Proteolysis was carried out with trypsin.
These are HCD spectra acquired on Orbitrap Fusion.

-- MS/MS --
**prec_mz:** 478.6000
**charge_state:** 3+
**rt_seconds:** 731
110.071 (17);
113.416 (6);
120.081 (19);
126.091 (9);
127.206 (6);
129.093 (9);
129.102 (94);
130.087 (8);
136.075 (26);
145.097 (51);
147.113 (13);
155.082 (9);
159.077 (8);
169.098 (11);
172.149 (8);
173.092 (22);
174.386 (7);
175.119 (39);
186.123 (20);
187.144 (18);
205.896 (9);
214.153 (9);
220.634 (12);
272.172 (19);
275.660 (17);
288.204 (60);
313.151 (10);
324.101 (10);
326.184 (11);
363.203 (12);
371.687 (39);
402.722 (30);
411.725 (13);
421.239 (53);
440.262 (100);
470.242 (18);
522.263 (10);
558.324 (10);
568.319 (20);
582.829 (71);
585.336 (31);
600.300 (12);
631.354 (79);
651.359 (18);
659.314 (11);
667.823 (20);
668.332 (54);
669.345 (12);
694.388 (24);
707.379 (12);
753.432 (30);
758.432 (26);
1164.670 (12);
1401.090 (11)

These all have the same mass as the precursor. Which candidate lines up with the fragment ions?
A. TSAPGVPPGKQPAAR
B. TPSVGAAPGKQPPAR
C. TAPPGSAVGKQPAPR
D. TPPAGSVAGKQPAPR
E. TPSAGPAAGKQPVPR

Chosen: C (TAPPGSAVGKQPAPR). How many b and y ions does each candidate match? 2 for A, 5 for B, 9 for C, 6 for D and 3 for E.

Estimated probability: 0.99
Peak labels:
145.097: a2
155.082: b2-H2O
173.092: b2
175.119: y1
220.634: y4²⁺
272.172: y2
313.151: internal PGSA
326.184: y3-NH3
421.239: y13³⁺
440.262: y4
568.319: y5
582.829: y12²⁺
631.354: y13²⁺
753.432: y7